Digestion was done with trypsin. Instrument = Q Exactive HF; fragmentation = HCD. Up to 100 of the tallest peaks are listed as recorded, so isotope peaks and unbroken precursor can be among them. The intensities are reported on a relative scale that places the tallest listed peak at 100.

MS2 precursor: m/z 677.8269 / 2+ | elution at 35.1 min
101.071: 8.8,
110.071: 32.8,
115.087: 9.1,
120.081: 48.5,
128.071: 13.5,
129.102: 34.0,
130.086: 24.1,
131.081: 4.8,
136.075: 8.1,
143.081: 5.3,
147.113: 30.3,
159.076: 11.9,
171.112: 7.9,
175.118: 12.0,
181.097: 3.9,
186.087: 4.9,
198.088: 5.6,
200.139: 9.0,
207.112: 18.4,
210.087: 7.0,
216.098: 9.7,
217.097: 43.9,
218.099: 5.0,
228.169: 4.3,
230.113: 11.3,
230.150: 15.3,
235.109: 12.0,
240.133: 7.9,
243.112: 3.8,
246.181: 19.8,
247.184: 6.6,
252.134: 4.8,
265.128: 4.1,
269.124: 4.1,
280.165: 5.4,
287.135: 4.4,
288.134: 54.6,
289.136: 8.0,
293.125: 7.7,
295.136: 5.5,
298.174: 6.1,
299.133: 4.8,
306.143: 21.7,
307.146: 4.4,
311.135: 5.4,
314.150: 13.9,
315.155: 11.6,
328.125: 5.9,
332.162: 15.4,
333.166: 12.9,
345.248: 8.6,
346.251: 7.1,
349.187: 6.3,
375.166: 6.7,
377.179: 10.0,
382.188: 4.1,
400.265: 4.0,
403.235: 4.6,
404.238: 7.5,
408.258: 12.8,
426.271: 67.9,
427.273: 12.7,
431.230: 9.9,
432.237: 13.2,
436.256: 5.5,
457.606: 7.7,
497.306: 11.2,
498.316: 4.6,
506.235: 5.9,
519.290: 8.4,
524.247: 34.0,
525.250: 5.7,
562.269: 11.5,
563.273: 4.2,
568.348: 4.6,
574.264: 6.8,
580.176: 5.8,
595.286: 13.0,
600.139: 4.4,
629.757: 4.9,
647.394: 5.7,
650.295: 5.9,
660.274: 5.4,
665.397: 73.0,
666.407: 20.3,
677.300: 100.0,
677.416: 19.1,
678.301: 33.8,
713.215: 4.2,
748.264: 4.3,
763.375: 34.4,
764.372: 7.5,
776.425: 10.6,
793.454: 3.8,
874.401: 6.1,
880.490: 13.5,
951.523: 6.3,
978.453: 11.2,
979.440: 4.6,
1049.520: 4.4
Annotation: 147.113: y1; 328.125: y2; 524.247: y4; 595.286: y5; 763.375: y7; 382.188: y7(2+); 978.453: y9; 1049.520: y10; 235.109: b2; 306.143: b3; 377.179: b4; 129.102: y1-H2O; 130.086: y1-NH3; 230.150: y2-H3PO4; 426.271: y4-H3PO4; 506.235: y4-H2O; 497.306: y5-H3PO4; 568.348: y6-H3PO4; 665.397: y7-H3PO4; 793.454: y8-H3PO4; 874.401: y8-NH3; 880.490: y9-H3PO4; 951.523: y10-H3PO4; 217.097: b2-H2O; 288.134: b3-H2O; 574.264: b6-H2O; 207.112: a2; 349.187: a4; 115.087: internal AA-CO; 131.081: internal SA-CO; 143.081: internal AA; 159.076: internal SA; 198.088: internal SQ-H2O; 216.098: internal SQ; 230.113: internal SAA; 240.133: internal PAA; 269.124: internal ASQ-H2O; 287.135: internal ASQ; 436.256: internal PAAPV; 101.071: imm(Q); 120.081: imm(F); 218.099: b2-H2O M+1; 289.136: b3-H2O M+1; 307.146: b3 M+1; 427.273: y4-H3PO4 M+1; 525.250: y4 M+1; 764.372: y7 M+1
Peptide: FSAASQPAAPVT[Phospho]K
Match confidence: 0.99
Mods: phosphorylation on T12; Error: +4.6 ppm; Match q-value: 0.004; Measured neutral mass: 1353.639 Da; Order taken from the database: F1-S2, S5-Q6, P7-A8, P10-V11